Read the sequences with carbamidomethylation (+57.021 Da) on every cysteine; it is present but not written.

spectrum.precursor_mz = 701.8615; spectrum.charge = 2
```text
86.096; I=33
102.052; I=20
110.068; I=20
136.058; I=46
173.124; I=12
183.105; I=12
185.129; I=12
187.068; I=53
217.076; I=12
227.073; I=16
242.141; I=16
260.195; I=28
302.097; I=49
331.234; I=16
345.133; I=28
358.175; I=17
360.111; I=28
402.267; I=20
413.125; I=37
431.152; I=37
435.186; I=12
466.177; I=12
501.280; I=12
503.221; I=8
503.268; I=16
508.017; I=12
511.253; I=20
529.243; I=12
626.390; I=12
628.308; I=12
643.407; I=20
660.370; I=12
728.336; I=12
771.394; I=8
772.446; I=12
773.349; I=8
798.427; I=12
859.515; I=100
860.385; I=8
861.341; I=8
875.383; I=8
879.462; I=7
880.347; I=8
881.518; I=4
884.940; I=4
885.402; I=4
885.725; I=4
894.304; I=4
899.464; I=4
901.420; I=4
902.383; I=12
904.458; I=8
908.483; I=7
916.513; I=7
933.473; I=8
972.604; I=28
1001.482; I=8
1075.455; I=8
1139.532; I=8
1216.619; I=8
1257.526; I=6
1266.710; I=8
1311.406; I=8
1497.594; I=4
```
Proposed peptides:
#1 ADDEISEQLAALK (prob. 0.99)
Modifications: none
Elemental formula: C59H99N15O24
Calculated mass: 1401.6987 Da
Mass error: +6.9 ppm
Measured neutral mass: 1401.708 Da
Peak assignments: 859.515 -> y8 | 187.068 -> b2 | 302.097 -> b3 | 413.125 -> b4-H2O | 431.152 -> b4 | 86.096 -> imm. L/I | 260.195 -> y2 | 972.604 -> y9 | 102.052 -> imm. E | 402.267 -> y4 | 643.407 -> y6 | 331.234 -> y3 | 185.129 -> int LA | 626.390 -> y6-NH3 | 772.446 -> y7 | 1001.482 -> b9 | 1216.619 -> y11

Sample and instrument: Digestion was done with trypsin.